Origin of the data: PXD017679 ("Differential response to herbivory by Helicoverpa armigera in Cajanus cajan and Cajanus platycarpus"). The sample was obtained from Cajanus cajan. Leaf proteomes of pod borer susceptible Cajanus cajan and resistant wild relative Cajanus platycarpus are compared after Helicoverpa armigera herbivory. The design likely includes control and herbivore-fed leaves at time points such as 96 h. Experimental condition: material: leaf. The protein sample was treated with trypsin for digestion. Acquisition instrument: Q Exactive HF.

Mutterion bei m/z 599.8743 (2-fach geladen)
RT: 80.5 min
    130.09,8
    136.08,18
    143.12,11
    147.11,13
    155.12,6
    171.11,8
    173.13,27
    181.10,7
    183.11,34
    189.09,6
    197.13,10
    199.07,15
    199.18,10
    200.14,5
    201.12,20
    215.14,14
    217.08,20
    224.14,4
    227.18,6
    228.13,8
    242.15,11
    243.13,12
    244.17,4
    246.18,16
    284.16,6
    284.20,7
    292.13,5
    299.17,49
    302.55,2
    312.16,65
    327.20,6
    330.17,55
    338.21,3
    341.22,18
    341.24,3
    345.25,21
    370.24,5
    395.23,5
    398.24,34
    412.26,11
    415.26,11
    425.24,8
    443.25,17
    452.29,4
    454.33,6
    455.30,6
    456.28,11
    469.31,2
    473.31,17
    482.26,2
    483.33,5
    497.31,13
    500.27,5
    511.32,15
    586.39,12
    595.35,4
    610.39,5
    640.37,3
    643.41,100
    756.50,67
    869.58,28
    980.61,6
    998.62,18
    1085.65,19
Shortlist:
- LSELIGIQVVK | firm, 99%
Modified residues: none; Explained intensity: 86%; Cleavages seen: 10 of 10; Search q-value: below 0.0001; Source protein: Phosphoglycerate kinase (KK1_046179, A0A151QRT5); Position in protein: 162-172; Neutral mass: 1197.734 Da
Assigned peaks: 130.09 y(1)-NH3, 143.12 int(IG-CO), 147.11 y(1), 171.11 int(IG), 173.13 a(2), 183.11 b(2)-H2O, 189.09 int(SE-CO), 199.07 int(SE-H2O), 199.18 int(LI-CO), 200.14 int(QV-CO), 201.12 b(2), 215.14 int(EL-CO), 217.08 int(SE), 227.18 int(LI), 228.13 int(QV), 242.15 int(IQ), 243.13 int(EL), 246.18 y(2), 284.20 int(LIG), 299.17 int(GIQ), 312.16 b(3)-H2O, 327.20 int(QVV), 330.17 b(3), 341.22 int(IQV), 345.25 y(3), 398.24 int(GIQV), 412.26 int(IGIQ), 415.26 a(4), 425.24 b(4)-H2O, 443.25 b(4), 455.30 y(4)-H2O, 456.28 y(4)-NH3, 473.31 y(4), 586.39 y(5), 595.35 b(6)-H2O, 643.41 y(6), 756.50 y(7), 869.58 y(8), 980.61 y(9)-H2O, 998.62 y(9), 1085.65 y(10)